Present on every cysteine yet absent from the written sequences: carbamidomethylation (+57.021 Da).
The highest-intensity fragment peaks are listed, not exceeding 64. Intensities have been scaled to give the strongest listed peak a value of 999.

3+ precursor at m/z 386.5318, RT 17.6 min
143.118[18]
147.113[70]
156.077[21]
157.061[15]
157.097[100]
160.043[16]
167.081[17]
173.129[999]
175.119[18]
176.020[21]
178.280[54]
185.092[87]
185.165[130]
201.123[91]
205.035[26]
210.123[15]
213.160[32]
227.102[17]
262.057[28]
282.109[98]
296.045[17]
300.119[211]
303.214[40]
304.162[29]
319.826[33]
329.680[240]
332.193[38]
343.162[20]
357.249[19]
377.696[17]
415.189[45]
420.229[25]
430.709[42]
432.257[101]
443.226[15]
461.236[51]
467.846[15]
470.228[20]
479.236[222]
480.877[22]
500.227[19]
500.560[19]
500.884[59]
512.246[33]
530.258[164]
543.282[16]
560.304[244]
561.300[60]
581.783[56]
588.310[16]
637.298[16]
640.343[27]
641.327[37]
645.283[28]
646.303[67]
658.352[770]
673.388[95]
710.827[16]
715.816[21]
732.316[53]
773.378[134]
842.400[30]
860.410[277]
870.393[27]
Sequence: SIPSDPEERK (near certain, 99%)
PTMs: none
Error: +1.0 ppm
Order taken from the database: S1-I2
Ion assignments:
y1	147.11
internal-PS-CO	157.10
internal-PS-H2O	167.08
a2	173.13
internal-PS	185.09
b2	201.12
internal-PE	227.10
internal-PSD-H2O	282.11
internal-PSD	300.12
y2	303.21
y8^3	319.83
y5^2	329.68
y7^2	430.71
y3	432.26
y8-H2O^2	470.23
y8^2	479.24
internal-PEER	512.25
y4	561.30
y5-H2O	640.34
y5-NH3	641.33
y5	658.35
y6	773.38
y7-H2O	842.40
y7	860.41

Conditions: The study's record names Homo sapiens and Mus musculus. Recorded for this sample: genotype: JMJD5 wild type. Enzymatic digestion was performed using trypsin. Acquisition: HCD on Orbitrap Fusion Lumos.